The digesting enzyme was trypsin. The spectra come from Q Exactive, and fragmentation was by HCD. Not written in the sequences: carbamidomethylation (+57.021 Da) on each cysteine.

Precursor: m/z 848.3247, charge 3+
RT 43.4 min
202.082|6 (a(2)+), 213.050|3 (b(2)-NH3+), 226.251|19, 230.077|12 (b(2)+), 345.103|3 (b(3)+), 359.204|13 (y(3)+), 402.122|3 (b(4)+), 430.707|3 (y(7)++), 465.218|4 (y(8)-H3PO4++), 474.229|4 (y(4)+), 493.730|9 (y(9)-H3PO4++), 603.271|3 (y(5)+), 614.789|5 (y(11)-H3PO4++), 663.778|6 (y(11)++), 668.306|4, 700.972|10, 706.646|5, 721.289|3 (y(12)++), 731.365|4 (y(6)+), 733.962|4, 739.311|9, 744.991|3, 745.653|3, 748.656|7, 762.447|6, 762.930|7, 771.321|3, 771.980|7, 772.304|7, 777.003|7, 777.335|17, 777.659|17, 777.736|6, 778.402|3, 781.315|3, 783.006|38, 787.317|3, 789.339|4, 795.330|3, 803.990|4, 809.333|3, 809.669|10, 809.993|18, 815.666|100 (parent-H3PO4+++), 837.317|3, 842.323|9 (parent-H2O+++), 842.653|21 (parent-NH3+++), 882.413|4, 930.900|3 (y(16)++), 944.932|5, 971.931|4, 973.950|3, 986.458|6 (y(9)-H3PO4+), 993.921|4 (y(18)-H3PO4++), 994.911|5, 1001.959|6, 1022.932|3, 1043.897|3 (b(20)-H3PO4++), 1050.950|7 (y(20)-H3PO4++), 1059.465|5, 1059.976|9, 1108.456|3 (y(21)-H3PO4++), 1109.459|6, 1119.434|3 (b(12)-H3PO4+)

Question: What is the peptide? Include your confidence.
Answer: {"NDDGGGS[Phospho]GSKFDLEGS[Phospho]EKEDSPR": 0.90, "NDDGGGSGS[Phospho]KFDLEGS[Phospho]EKEDSPR": 0.10}
The peaks do not settle the modification site.

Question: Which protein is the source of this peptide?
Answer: Serine/threonine-protein kinase PBS1 (PBS1, Q9FE20), residues 390 to 412 (not unique: other genes encoding it, 1).

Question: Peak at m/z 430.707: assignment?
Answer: Ion y(7)++ is the peak at m/z 430.707: the last 7 residues (EKEDSPR), charge 2+.

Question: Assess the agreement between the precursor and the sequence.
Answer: The m/z should be 848.3251 in theory, so the error is -0.5 ppm.

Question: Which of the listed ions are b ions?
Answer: b2, b3 and b4.